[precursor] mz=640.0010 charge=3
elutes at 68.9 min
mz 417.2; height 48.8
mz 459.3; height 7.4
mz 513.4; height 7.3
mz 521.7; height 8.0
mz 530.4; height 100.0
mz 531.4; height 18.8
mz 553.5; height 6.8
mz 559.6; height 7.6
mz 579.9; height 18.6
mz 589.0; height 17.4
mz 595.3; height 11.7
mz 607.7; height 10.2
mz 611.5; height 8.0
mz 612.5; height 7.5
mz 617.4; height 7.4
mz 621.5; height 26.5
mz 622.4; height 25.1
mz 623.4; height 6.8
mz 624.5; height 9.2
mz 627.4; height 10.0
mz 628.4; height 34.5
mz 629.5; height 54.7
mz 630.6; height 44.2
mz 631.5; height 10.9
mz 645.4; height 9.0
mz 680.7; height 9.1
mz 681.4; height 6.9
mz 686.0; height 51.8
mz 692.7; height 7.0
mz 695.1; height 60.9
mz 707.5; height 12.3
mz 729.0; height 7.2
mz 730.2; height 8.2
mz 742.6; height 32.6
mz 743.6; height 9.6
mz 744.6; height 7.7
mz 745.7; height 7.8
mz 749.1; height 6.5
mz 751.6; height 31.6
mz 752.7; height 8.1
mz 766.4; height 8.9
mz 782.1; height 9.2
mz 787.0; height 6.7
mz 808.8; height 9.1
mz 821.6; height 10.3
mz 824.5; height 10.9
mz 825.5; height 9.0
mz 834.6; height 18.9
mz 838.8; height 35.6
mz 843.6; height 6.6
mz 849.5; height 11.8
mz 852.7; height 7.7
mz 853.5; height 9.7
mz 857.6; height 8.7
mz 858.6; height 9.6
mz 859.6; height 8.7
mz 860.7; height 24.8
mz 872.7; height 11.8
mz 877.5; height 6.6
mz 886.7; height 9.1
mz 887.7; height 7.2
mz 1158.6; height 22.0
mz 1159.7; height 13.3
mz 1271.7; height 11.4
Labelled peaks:
- 417.2: y3
- 513.4: y4-17
- 530.4: y4
- 531.4: y4 M+1
- 559.6: y14^3+
- 579.9: b10-18^2+
- 589.0: b10^2+
- 629.5: y5
- 645.4: b11^2+
- 686.0: b12-18^2+
- 695.1: b12^2+
- 742.6: y6
- 743.6: y6 M+1
- 751.6: b13^2+
- 782.1: y13^2+
- 808.8: b14^2+
- 838.8: y14^2+
- 853.5: y7-18
- 872.7: b15^2+
- 1158.6: b10-18
- 1159.7: b10-18 M+1
- 1271.7: b11-18
Proposed peptide: EILDKN(+0.98)GFEELVLNQR (85%); anything else (15%)
PTMs: deamidation on N6
Precursor mass error: -1.7 ppm
Intensity explained: 55%
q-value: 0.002
Protein match: M18 family aminopeptidase (CD630_03290, Q18D72)
Residues: 29-44
Species: Clostridioides difficile
Measured neutral mass: 1916.981 Da
Residues the ladder does not order: E1-I2, D4-E10

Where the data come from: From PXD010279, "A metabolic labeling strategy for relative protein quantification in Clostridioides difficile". The material is from Clostridioides difficile 630. The sample: strain: 630Δerm; material: cells; extract: cytosolic protein fraction; medium: brain heart infusion (BHI) complex medium; time: late exponential phase; internal standard: 15N-labelled cells grown on 15N-CDCM. The peptides result from digestion with trypsin. Setup: LTQ Orbitrap Velos, CID. The fragment scans are low resolution (about ±0.5 m/z).